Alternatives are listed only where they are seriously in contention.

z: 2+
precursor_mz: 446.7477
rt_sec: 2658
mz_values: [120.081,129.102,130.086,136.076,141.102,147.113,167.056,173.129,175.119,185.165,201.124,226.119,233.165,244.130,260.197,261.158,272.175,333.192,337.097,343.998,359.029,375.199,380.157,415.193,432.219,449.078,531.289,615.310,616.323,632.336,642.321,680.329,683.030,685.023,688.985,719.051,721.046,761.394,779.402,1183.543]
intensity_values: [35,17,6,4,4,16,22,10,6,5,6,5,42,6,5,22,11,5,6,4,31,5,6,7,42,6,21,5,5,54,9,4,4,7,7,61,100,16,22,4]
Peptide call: IFTVGNNK
Confidence in the match: 0.99
Alternatives: n/a
Mods: none; Precursor mass error: -0.6 ppm; Bond coverage: 7 of 7; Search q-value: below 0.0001; From protein: Dynein axonemal assembly factor 1 homolog (g.15774, A0A1B6GX32); Residues: 185-192; Precursor neutral mass: 891.481 Da
Marked peaks: y1 147.113, y3 375.199, y4 432.219, y5 531.289, y7 779.402, b2 261.158, b6 632.336, y1-H2O 129.102, y1-NH3 130.086, y2-NH3 244.130, y4-NH3 415.193, y7-H2O 761.394, b6-NH3 615.310, a2 233.165, int. TV-CO 173.129, int. TV 201.124, immonium F 120.081

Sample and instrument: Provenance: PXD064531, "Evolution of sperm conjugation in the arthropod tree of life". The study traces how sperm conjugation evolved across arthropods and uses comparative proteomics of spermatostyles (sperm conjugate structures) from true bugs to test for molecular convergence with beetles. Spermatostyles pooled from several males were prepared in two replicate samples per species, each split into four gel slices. Experimental condition: organism: Cuerna striata; material: spermatostyles (pooled from several males); extract: SDS-PAGE gel slice, in-gel tryptic digest; fraction: gel slice 2. Protease: trypsin. MS used: Orbitrap Fusion Lumos.